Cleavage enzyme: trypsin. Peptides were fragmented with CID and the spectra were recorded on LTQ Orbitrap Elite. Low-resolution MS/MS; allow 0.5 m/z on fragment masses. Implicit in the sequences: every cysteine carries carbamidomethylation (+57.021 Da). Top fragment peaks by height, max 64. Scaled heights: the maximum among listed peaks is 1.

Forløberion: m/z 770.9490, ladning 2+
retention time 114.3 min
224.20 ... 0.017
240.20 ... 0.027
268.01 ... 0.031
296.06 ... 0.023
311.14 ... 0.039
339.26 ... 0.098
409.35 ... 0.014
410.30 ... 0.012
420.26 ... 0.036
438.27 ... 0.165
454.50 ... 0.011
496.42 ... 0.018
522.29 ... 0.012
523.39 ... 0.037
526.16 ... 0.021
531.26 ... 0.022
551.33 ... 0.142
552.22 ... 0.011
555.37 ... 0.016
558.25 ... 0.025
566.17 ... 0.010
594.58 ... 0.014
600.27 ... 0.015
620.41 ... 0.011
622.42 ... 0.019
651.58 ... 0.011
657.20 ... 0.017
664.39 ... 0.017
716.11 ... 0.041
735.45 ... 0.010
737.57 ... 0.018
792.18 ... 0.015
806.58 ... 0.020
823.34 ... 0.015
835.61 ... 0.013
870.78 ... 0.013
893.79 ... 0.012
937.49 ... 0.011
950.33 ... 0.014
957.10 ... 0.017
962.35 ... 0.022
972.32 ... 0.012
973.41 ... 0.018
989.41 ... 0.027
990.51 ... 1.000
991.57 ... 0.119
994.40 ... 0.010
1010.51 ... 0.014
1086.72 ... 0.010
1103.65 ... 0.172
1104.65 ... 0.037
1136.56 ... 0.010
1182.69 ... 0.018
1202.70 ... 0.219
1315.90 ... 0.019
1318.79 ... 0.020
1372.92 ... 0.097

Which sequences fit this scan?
{"PAGIVIPSFQALTAR": "99%"}

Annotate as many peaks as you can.
311.14 = a4; 339.26 = b4; 420.26 = b5-18; 438.27 = b5; 523.39 = a6; 531.26 = y5; 551.33 = b6; 552.22 = b6 iso1; 990.51 = y9; 991.57 = y9 iso1; 1103.65 = y10; 1104.65 = y10 iso1; 1202.70 = y11; 1372.92 = y13